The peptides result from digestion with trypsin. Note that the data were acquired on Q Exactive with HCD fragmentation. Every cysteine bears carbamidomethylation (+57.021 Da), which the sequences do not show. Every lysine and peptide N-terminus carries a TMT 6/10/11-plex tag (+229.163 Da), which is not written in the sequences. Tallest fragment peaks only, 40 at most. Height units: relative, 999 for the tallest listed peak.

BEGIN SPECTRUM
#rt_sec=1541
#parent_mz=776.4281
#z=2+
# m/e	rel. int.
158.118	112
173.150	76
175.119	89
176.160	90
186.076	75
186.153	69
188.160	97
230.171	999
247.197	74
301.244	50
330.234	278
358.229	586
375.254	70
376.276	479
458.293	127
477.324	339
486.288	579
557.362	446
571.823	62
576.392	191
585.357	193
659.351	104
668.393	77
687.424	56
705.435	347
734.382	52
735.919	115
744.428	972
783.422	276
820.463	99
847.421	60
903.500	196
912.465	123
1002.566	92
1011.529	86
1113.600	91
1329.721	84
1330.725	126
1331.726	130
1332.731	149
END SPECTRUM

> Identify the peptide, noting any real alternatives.
QQVM(+15.99)DEVTK (confidence 99%)

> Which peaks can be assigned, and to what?
230.171 = whole tag, 330.234 = a1, 358.229 = b1, 376.276 = y1, 458.293 = a2, 477.324 = y2, 486.288 = b2, 557.362 = a3, 576.392 = y3, 585.357 = b3, 668.393 = b4-CH4SO, 687.424 = y4-H2O, 705.435 = y4, 744.428 = precursor-CH4SO 2+, 783.422 = b5-CH4SO, 820.463 = y5, 847.421 = b5, 903.500 = y6-CH4SO, 912.465 = b6-CH4SO, 1002.566 = y7-CH4SO, 1011.529 = b7-CH4SO